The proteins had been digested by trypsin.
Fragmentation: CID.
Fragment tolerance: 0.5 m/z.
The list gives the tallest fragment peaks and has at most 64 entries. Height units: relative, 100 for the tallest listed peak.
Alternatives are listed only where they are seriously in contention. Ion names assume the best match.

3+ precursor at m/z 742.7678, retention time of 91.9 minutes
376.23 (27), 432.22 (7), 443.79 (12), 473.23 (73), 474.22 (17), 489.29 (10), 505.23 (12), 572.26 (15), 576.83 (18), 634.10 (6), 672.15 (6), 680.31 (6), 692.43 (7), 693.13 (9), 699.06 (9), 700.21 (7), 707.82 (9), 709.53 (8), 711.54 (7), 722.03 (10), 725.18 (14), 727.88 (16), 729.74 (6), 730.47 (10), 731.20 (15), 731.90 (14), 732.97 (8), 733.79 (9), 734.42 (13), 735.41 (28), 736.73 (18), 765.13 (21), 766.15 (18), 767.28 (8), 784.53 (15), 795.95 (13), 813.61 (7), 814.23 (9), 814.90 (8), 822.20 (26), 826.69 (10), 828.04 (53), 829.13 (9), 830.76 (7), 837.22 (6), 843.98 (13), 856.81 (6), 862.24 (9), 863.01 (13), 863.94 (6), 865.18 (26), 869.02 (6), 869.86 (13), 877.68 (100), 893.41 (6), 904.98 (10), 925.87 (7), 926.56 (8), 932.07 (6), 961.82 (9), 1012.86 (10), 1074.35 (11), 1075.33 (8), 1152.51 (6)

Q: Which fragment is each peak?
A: 376.23 y1 +K[TMT6plex], 473.23 y2 +P, 572.26 y3 +V, 709.53 y4 +H, 837.22 y6 +AG, 1152.51 y9 +PAF, 576.83 y9++, 765.13 b5, 862.24 b6 +P, 1074.35 b8 +VL, 828.04 b14++, 877.68 b15++ +V, 925.87 b16++ +P, 692.43 y4-NH3, 722.03 b12-H2O++, 731.20 y12++ or b12++, 736.73 p-H2O+++, 474.22 y2 isotope, 1075.33 b8 isotope

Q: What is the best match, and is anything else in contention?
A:
  [TMT6plex]-SFGMIPVLPAFAGHVPK[TMT6plex]	0.99

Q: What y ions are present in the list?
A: y1, y2, y3, y4, y6 and y9.